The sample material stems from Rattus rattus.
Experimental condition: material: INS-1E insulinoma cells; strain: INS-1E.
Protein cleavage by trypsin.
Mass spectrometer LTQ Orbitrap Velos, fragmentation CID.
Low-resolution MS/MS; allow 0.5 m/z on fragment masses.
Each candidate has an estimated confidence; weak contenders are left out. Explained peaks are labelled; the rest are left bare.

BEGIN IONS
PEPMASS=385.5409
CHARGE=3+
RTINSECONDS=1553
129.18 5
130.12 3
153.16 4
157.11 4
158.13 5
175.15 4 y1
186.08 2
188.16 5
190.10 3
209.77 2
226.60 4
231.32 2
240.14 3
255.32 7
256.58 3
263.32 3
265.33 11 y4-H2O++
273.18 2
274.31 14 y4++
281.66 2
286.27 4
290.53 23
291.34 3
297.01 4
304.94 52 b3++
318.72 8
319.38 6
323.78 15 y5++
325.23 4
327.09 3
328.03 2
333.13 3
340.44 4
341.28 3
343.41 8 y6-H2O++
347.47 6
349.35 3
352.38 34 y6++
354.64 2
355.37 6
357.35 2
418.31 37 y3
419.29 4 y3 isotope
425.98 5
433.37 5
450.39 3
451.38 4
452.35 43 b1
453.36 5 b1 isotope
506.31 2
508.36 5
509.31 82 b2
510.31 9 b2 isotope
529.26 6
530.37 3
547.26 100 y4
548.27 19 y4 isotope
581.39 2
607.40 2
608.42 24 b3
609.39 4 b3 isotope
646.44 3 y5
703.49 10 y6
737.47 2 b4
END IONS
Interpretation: [+304.2054]-FGVEQDR 0.99
Modified residues: an iTRAQ 8-plex tag on the N-terminus; Chemical formula: C43[13C]7H79N14[15N]O16; Precursor mass error: -2.2 ppm; Share of listed intensity explained: 72%; Backbone bonds with an ion: 5 of 6; Precursor neutral mass: 1153.601 Da; Residues whose order the peaks leave open: Q5-D6